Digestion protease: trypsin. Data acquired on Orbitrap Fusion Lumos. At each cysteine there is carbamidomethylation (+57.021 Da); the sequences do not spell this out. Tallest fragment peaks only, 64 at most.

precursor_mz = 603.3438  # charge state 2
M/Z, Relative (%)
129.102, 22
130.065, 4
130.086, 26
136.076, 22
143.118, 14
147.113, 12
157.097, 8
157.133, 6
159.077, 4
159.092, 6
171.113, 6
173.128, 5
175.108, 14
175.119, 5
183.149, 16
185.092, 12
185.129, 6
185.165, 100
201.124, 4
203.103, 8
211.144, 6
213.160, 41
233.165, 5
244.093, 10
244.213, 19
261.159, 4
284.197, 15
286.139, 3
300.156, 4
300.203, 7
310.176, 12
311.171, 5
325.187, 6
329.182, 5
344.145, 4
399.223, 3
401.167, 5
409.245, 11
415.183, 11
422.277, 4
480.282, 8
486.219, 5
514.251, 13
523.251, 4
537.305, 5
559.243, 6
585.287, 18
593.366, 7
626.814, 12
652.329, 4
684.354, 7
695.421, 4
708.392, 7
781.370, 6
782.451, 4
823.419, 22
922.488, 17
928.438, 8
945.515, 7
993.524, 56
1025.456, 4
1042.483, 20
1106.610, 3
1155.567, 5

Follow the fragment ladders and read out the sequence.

The precursor sits at m/z 603.3438 with charge 2+, so the neutral mass is 1204.673 Da.

y series, read from the C-terminus, beginning at water plus a proton (19.018):
y1 147.113: +128.095 = K
y2 310.176: +163.063 = Y
y3 409.245: +99.069 = V
y4 480.282: +71.037 = A
y5 593.366: +113.084 = L/I
y6 708.392: +115.026 = D
y7 823.419: +115.027 = D
y8 922.488: +99.069 = V
y9 993.524: +71.036 = A
y10 1106.610: +113.086 = L/I
The last y ion falls 99.07 short of MH+, which corresponds to V

b series, reading in from the N-terminus, initial value a proton (1.007):
b2 213.160: +212.153 = a gap that may be L/I + V (this step gives no order)
b3 284.197: +71.037 = A

We match the spectrum to VIAVDDLAVYK, calculated mass 1204.670 Da. The masses do not tell L from I, so that choice is not read from the ladders.

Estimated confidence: confident
Ion assignments:
a2+: 185.17
y9+: 993.52
b2+: 213.16
y1-NH3+: 130.09
immonium Y: 136.08
y7+: 823.42
y1-H2O+: 129.10
y8+: 922.49
b3+: 284.20
internal-AV-CO: 143.12
y2+: 310.18
y1+: 147.11
y3+: 409.25
internal-DDLA: 415.18
y4+: 480.28
y5+: 593.37
y6+: 708.39
internal-AV: 171.11
internal-IA-CO: 157.13
internal-IA: 185.13
internal-AVDD: 401.17
internal-DLA: 300.16
internal-DDL: 344.15
internal-AVD: 286.14
internal-IAVD: 399.22
y10+: 1106.61